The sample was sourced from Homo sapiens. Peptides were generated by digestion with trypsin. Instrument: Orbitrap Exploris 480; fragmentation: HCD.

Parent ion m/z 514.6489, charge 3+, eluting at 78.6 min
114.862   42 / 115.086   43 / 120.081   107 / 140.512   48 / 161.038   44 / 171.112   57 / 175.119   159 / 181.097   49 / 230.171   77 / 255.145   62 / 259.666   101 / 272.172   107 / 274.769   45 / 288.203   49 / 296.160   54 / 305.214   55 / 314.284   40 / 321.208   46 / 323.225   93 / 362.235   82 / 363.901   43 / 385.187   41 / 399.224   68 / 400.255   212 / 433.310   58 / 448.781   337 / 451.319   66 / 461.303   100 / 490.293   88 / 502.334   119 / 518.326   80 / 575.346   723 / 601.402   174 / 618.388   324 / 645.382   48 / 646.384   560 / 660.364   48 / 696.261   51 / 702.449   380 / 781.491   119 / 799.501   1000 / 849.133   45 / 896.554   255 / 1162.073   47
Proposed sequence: [+304.2071]-GVGGAPPTVTLLR
Probability correct: 99%
Modified residues: a TMTpro tag on the N-terminus
Calculated monoisotopic mass: 1540.9262 Da
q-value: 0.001
Species: Homo sapiens
Labelled peaks: 175.119 (y1), 288.203 (y2), 296.160 (internal-PPT), 305.214 (intact tag), 362.235 (b1), 399.224 (internal-PTVT), 400.255 (y7(2+)), 433.310 (a2), 448.781 (y8(2+)), 461.303 (b2), 502.334 (y4), 518.326 (b3), 575.346 (b4), 601.402 (y5), 618.388 (a5), 646.384 (b5), 702.449 (y6), 781.491 (y7-18), 799.501 (y7), 896.554 (y8)